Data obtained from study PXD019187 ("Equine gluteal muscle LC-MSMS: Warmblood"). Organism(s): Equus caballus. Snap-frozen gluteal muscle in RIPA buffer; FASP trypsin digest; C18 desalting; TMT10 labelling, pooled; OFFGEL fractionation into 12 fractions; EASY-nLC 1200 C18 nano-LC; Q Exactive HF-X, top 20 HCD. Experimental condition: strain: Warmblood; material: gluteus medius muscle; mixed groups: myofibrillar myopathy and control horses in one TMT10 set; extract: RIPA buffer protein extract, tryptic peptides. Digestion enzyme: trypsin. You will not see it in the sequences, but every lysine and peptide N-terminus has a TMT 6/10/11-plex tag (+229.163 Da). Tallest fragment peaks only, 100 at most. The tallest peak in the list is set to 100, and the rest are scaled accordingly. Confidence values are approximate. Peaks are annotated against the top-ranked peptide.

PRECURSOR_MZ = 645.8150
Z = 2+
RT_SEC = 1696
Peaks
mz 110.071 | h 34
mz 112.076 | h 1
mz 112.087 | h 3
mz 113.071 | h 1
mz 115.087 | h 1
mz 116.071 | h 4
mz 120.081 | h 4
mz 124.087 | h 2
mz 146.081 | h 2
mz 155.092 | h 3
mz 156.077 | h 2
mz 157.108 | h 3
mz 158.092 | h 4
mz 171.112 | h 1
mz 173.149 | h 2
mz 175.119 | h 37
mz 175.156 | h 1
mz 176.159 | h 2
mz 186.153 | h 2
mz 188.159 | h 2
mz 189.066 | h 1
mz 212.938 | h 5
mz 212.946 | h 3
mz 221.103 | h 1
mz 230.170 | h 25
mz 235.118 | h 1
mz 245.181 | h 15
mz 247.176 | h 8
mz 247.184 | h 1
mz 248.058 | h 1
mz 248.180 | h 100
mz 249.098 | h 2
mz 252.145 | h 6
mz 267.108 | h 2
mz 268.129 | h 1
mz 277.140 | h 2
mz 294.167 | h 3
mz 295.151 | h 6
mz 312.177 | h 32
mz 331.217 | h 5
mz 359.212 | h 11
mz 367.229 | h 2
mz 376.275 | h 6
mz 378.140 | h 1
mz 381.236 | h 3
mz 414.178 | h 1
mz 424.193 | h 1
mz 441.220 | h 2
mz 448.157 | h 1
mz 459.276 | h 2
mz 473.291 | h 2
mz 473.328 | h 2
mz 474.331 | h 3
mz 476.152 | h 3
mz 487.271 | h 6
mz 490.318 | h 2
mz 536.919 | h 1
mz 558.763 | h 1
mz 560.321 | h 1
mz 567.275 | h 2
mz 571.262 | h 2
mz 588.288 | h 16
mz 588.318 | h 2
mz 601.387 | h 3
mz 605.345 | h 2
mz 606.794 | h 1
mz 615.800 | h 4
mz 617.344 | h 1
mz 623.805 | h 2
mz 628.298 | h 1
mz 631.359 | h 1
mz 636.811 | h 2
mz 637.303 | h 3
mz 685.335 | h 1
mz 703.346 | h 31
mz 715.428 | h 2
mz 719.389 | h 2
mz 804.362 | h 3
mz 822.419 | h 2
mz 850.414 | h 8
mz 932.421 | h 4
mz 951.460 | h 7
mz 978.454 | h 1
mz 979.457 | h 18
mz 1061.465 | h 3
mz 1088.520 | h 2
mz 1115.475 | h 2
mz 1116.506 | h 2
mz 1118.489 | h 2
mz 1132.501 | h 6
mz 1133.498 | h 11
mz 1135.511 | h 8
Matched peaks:
ion	m/z
y1	175.119
y2	312.177
y3	441.220
y4	588.288
y6	804.362
y7	932.421
b1	359.212
b2	487.271
b3	588.318
b4	703.346
b5	850.414
b6	979.457
b7	1116.506
b7(2+)	558.763
y1-H2O	157.108
y1-NH3	158.092
y2-H2O	294.167
y2-NH3	295.151
y3-NH3	424.193
y4-NH3	571.262
b4-H2O	685.335
a1	331.217
a2	459.276
a3	560.321
a5	822.419
a6	951.460
a7	1088.520
prec-H2O(2+)	636.811
prec-NH3(2+)	637.303
int. EH-H2O	249.098
int. EH	267.108
int. FEH	414.178
imm(H)	110.071
imm(R-NH3)	112.087
imm(F)	120.081
intact tag	230.170
Ranking: {"EQTDFEHR": "99%"}
Monoisotopic mass: 1289.6203 Da; Precursor error: -3.8 ppm; Bond coverage: 7 of 7; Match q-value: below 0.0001; Source protein: ATP-dependent 6-phosphofructokinase, muscle type (PFKM, Q867C9); Location: 728-735; Organism: Equus caballus